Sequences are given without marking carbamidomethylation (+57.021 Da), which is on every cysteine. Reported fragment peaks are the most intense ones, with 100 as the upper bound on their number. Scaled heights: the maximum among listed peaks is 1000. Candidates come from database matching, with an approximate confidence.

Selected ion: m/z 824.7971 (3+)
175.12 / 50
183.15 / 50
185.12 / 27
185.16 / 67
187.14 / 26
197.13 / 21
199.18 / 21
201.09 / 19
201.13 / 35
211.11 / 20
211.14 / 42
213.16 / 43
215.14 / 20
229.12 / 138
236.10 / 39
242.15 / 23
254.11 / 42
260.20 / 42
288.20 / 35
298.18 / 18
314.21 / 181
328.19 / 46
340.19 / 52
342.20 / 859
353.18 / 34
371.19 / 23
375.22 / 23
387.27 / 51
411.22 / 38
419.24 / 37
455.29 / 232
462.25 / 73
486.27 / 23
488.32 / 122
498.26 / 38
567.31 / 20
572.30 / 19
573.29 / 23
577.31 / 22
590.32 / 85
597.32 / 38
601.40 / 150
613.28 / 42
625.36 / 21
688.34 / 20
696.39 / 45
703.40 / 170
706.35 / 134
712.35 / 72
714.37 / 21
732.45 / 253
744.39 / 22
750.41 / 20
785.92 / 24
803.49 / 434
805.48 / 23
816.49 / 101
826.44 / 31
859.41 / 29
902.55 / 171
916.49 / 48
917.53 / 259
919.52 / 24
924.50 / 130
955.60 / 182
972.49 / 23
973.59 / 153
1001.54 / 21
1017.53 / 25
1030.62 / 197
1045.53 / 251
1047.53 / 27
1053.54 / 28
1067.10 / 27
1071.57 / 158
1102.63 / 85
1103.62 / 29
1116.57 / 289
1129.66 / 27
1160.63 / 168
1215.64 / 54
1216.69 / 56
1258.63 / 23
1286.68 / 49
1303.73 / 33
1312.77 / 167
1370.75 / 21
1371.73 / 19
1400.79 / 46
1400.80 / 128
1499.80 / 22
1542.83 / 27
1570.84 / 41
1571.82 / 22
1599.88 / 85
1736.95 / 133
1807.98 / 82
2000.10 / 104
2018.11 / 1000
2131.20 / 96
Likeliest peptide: (+27.99)-TVLIPIAHGTEPLEAVAMITVLR (favoured, 80%); else T(+27.99)VLIPIAHGTEPLEAVAMITVLR (outside chance, 10%)
Same sequence; the site is what is uncertain.
Protein's organism: Arabidopsis thaliana
Interpreted peaks (best match): 2018.11 is y19, 342.20 is b3, 803.49 is y7, 732.45 is y6, 455.29 is b4, 314.21 is a3, 902.55 is y8, 1160.63 is b11, 1312.77 is y12, 973.59 is y9, 601.40 is y5, 229.12 is b2, 1736.95 is y16, 488.32 is y4, 2000.10 is y19-H2O, 2131.20 is y20, 1102.63 is y10, 1599.88 is y15, 1807.98 is y17, 185.16 is int. VL-CO, 340.19 is int. EPL, 387.27 is y3, 183.15 is int. IP-CO, 175.12 is y1, 213.16 is int. VL, 211.14 is int. IP, 1570.84 is b15, 411.22 is int. PLEA, 419.24 is int. PIAH, 201.13 is a2, 288.20 is y2, 187.14 is int. IT-CO, 785.92 is b15(2+), 242.15 is int. AVA, 371.19 is int. EAVA, 577.31 is int. PIAHGT, 1499.80 is b14, 197.13 is int. IT-H2O, 211.11 is b2-H2O, 750.41 is b14(2+), 215.14 is int. IT, 201.09 is int. EA

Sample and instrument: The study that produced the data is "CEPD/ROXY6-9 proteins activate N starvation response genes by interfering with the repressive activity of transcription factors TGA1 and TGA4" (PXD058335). Sample organism: Arabidopsis thaliana. Sample conditions: strain: Col-0; material: root; treatment: biotin 150 µM, 1 h; extract: streptavidin pull-down of biotinylated proteins. Digestion was done with trypsin. The measurements were made on Q Exactive HF. Fragments with a clear isotope pattern were recalculated as singly charged ions.